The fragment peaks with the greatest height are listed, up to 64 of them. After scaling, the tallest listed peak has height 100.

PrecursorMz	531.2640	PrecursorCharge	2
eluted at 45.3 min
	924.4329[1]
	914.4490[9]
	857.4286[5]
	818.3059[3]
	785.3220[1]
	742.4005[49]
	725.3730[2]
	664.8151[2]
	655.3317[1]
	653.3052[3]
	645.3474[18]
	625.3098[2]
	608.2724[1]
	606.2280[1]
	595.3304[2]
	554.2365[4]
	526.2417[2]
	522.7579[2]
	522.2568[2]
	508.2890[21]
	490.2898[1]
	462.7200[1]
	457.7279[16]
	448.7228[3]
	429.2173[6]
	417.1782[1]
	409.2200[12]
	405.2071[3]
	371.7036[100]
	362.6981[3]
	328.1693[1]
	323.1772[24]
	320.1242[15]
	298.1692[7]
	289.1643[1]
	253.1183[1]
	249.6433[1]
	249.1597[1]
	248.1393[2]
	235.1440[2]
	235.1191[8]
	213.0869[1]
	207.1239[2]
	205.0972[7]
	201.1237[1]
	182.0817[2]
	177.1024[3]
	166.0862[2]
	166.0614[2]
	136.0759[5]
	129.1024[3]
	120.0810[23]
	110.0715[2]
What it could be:
1. FGDPHVRSF 99%
Theoretical neutral mass: 1060.5090 Da; Precursor error: +4.2 ppm; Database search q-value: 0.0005; Protein match: Hemojuvelin (HJV, Q6ZVN8); Measured neutral mass: 1060.513 Da; Residues the ladder does not order: none
Peak assignments:
* 166.09 = y1
* 253.12 = y2
* 409.22 = y3
* 508.29 = y4
* 645.35 = y5
* 323.18 = y5 2+
* 742.40 = y6
* 371.70 = y6 2+
* 857.43 = y7
* 429.22 = y7 2+
* 914.45 = y8
* 457.73 = y8 2+
* 205.10 = b2
* 320.12 = b3
* 417.18 = b4
* 554.24 = b5
* 653.31 = b6
* 405.21 = b7 2+
* 448.72 = b8 2+
* 725.37 = y6-NH3
* 362.70 = y6-H2O 2+
* 177.10 = a2
* 526.24 = a5
* 625.31 = a6
* 522.26 = parent-H2O 2+
* 207.12 = internal-PH-CO
* 213.09 = internal-DP
* 235.12 = internal-PH
* 490.29 = internal-PHVR
* 110.07 = H immonium
* 120.08 = F immonium
* 522.76 = parent-H2O 2+ isotope

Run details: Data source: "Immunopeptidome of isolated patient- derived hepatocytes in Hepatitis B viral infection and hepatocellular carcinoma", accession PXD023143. The sample is from Homo sapiens. Data were acquired on peptides that had not been treated with a protease. Fragment spectra were generated by HCD and measured on Orbitrap Fusion Lumos.